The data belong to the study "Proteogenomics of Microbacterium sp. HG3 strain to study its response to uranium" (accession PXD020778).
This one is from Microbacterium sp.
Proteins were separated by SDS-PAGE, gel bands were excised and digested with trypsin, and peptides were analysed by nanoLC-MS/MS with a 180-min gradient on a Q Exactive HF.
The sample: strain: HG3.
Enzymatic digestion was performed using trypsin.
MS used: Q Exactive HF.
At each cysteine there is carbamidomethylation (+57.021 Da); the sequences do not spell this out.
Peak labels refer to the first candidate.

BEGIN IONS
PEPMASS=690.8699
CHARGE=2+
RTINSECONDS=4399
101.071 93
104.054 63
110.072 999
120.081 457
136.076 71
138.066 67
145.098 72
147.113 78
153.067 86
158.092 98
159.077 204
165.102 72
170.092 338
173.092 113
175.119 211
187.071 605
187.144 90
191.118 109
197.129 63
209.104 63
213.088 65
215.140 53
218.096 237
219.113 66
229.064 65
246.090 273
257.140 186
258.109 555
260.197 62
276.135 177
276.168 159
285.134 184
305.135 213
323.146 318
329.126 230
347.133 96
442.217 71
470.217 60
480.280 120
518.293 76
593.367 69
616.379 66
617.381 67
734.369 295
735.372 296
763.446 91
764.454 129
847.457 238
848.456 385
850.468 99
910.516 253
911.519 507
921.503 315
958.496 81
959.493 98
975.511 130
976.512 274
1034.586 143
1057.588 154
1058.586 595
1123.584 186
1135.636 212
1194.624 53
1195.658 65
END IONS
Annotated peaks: 147.11 [y1 +K], 260.20 [y2 +L], 480.28 [y4 +GY], 593.37 [y5 +L], 850.47 [y7 +EQ], 921.50 [y8 +A], 1034.59 [y9 +I], 1135.64 [y10 +T], 246.09 [b2 +NM], 229.06 [b2-17], 329.13 [b3-18], 218.10 [a2], 101.07 [Imm-Q], 104.05 [Imm-M], 136.08 [Imm-Y]
Sequences that fit:
1. NMTIAEQLGYLK (prob. 90%)
Calculated mass: 1379.7119 Da; Bonds covered: 8 of 11; Residues the ladder does not order: N1-M2, E6-Q7, G9-Y10
Probable co-eluting peptide: DAAFQLSELETR, charge 2, m/z 690.34; its peaks: 175.12 [y1], 187.07 [b2], 258.11 [b3], 276.17 [y2], 518.29 [y4], 734.37 [y6], 847.46 [y7], 975.51 [y8]